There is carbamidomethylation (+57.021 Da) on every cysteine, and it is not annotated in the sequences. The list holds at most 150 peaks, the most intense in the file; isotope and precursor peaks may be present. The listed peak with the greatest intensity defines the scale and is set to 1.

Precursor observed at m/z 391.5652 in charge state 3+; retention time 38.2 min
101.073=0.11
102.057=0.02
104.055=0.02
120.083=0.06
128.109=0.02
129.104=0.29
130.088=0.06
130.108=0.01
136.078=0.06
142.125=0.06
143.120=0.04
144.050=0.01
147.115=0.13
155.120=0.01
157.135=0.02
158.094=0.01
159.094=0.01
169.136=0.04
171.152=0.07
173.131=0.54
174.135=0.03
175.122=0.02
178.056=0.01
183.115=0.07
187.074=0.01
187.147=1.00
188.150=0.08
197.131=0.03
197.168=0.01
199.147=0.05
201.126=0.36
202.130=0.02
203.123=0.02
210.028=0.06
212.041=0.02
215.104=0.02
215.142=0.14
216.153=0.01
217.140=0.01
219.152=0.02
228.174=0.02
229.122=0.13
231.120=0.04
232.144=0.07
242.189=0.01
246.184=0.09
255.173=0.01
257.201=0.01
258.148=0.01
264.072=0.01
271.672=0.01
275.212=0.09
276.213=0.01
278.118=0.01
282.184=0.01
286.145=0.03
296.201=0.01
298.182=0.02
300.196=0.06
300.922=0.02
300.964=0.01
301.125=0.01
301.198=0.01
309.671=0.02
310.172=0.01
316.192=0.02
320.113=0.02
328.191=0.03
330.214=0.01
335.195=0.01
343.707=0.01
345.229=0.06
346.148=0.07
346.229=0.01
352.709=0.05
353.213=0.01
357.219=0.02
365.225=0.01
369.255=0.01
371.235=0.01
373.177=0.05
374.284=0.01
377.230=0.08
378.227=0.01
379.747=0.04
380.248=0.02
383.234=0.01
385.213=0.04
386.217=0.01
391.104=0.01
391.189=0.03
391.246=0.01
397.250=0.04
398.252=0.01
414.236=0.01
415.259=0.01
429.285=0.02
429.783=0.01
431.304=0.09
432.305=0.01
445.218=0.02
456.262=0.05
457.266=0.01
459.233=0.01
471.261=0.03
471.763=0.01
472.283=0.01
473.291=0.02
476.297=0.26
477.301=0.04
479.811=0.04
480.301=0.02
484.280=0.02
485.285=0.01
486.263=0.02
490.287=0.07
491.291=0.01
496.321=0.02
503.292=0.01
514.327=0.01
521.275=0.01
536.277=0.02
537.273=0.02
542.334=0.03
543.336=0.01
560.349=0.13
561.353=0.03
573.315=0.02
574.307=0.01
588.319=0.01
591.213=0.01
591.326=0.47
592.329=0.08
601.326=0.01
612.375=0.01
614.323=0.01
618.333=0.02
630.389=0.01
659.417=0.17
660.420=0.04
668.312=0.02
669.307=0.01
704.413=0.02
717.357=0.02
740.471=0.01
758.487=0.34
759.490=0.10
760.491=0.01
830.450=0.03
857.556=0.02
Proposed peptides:
* TIKLEDQLGR (prob. 99%)
Chemical formula: C50H89N15O17; Calculated mass: 1171.6561 Da; Precursor mass error: +15.1 ppm; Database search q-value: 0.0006; Order not shown by the fragments: T1-I2
Annotated peaks:
| m/z | ion |
|---|---|
| 101.073 | imm(Q) |
| 102.057 | imm(E) |
| 158.094 | y1-NH3+ |
| 175.122 | y1+ |
| 187.147 | a2+ |
| 188.150 | a2+ iso1 |
| 197.131 | b2-H2O+ |
| 215.142 | b2+ |
| 232.144 | y2+ |
| 345.229 | y3+ |
| 346.229 | y3+ iso1 |
| 371.235 | internal KLE |
| 456.262 | y4-NH3+ |
| 457.266 | y4-NH3+ iso1 |
| 471.261 | y8-NH3++ |
| 471.763 | y8-NH3++ iso1 |
| 473.291 | y4+ |
| 486.263 | internal KLED |
| 588.319 | y5+ |
| 717.357 | y6+ |
| 830.450 | y7+ |
Likely interfering peptide: TITVVVEGVKK, charge 3, m/z 391.59; its peaks: y1+ 147.115, y2+ 275.212, b3+ 316.192, y3+ 374.284, b4+ 415.259, y4+ 431.304, b5+ 514.327, y5+ 560.349, y6+ 659.417, y7+ 758.487, y8+ 857.556

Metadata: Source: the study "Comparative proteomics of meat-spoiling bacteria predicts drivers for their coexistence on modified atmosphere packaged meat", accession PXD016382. Recorded for this sample: material: bacterial cells; medium: meat simulation medium; time: exponential growth phase. Protein cleavage by trypsin. For these measurements the instrument was Q Exactive HF-X and fragmentation was done by HCD.